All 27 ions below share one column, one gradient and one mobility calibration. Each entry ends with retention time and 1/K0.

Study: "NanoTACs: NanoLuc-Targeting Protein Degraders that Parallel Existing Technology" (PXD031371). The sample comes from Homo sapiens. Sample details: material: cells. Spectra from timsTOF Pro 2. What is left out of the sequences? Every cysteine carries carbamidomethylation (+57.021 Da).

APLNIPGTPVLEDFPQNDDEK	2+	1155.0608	97.0	1.222
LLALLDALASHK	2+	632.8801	94.5	0.978
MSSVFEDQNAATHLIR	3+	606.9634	74.2	0.872
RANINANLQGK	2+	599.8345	14.6	0.908
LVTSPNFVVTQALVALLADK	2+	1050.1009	117.7	1.195
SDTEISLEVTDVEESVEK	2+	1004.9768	93.9	1.140
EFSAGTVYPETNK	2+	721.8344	56.4	0.991
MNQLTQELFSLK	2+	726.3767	95.2	1.025
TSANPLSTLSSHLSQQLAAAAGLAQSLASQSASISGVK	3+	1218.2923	118.4	1.148
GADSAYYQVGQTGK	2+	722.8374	46.2	0.977
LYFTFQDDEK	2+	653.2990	77.7	0.960
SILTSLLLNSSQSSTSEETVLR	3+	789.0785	104.6	0.924
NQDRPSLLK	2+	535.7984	34.9	0.856
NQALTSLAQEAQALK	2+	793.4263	86.0	1.083
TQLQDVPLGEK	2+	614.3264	56.0	0.892
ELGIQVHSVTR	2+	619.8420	49.5	0.937
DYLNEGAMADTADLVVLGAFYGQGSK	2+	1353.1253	113.4	1.332
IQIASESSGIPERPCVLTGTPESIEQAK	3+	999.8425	83.8	1.020
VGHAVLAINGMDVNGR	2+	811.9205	64.0	1.039
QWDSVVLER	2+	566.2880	69.5	0.886
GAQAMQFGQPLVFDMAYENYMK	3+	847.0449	107.9	0.938
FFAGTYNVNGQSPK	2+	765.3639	61.2	0.986
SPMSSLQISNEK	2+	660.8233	55.0	0.921
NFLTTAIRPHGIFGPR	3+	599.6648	84.7	0.906
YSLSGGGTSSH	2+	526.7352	34.8	0.830
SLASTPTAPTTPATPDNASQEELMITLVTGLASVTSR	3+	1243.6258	117.0	1.331
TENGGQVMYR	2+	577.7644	35.6	0.861